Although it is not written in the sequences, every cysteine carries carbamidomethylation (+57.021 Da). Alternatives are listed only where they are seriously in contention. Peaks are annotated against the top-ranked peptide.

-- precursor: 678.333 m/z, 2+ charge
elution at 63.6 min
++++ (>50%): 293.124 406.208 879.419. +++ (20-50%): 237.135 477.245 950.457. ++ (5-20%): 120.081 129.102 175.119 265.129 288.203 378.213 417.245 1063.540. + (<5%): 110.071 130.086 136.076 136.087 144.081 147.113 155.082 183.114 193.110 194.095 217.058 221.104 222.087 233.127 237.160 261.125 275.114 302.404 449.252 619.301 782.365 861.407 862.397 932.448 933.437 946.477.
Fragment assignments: 110.071 Imm-H, 265.129 a2, 275.114 b2-H2O, 293.124 b2, 378.213 a3, 406.208 b3, 449.252 a4, 477.245 b4, 861.407 y7-H2O, 862.397 y7-NH3, 879.419 y7, 932.448 y8-H2O, 933.437 y8-NH3, 950.457 y8, 1063.540 y9
First choice: [Delta:H(2)C(2)]-EHIAKRAMENM (40%) / another sequence or form (60%)
Observed mass: 1354.651 Da

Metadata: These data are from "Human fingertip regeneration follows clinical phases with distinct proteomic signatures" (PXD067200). The sample was prepared from Homo sapiens. Digestion enzyme: trypsin. The spectra were recorded on Q Exactive HF.